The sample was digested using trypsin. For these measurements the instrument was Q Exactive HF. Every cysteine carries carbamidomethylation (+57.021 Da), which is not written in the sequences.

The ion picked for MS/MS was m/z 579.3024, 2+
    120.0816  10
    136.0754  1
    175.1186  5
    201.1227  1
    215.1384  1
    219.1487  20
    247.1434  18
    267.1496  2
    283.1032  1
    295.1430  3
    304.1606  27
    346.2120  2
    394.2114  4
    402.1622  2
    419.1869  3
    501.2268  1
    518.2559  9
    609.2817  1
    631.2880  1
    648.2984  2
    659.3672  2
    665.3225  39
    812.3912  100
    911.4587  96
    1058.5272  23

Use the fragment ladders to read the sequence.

The precursor ion at m/z 579.3024 carries charge 2+, so its neutral mass is 1156.590 Da.

The y ladder begins at 19.018 (water plus a proton) and is read from the C-terminus:
y1 175.1186: +156.1008 = R
y2 304.1606: +129.0420 = E
y3 419.1869: +115.0263 = D
y4 518.2559: +99.0690 = V
y5 665.3225: +147.0666 = F
y6 812.3912: +147.0687 = F
y7 911.4587: +99.0675 = V
y8 1058.5272: +147.0685 = F
How far from the last y ion to MH+? 99.07 = V

b ladder (N-terminus first), start = proton (1.007):
b2 247.1434: +246.1361 = tentatively F + V, order unknown
b3 346.2120: +99.0686 = V

The matched peptide reads VFVFFVDER and has a calculated mass of 1156.592 Da.

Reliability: very strong
Assigned peaks:
| m/z | ion |
|---|---|
| 812.3912 | y6 |
| 911.4587 | y7 |
| 665.3225 | y5 |
| 304.1606 | y2 |
| 1058.5272 | y8 |
| 219.1487 | a2 |
| 247.1434 | b2 |
| 120.0816 | immonium F |
| 518.2559 | y4 |
| 175.1186 | y1 |
| 394.2114 | FVF internal |
| 419.1869 | y3 |
| 295.1430 | FF internal |
| 346.2120 | b3 |
| 267.1496 | FF-CO internal |
| 648.2984 | y5-NH3 |
| 402.1622 | y3-NH3 |
| 501.2268 | y4-NH3 |